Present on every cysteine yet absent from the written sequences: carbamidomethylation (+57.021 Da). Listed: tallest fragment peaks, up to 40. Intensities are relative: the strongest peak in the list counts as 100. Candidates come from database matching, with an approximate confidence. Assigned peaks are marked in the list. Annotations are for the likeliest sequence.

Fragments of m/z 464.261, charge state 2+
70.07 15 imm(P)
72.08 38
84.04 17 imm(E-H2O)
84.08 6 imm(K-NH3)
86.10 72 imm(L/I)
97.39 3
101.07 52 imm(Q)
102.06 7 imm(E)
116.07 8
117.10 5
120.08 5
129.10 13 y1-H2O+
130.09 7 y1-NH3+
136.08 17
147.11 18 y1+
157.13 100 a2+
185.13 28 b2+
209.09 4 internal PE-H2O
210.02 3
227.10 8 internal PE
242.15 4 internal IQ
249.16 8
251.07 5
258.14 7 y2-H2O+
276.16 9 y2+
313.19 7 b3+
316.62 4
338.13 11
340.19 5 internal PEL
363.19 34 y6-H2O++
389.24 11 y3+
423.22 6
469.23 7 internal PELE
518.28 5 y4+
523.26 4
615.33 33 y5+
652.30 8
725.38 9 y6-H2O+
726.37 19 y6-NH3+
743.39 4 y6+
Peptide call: AIQPELEK [high]
Molecular formula: C41H70N10O14; Matched intensity: 80%; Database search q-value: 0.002; Protein: Glucose-6-phosphate isomerase (PLOB_00034499, A0ABN8P0V6); Residues: 524-531; Taxon: Porites lobata; Measured neutral mass: 926.507 Da

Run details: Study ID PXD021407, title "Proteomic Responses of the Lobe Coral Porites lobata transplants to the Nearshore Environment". Species of origin: Porites lobata. Sample conditions: material: coral fragment; extract: host S9 post-mitochondrial protein fraction, tryptic digest. The peptides come from proteins digested with trypsin. The spectra come from Q Exactive, and fragmentation was by HCD.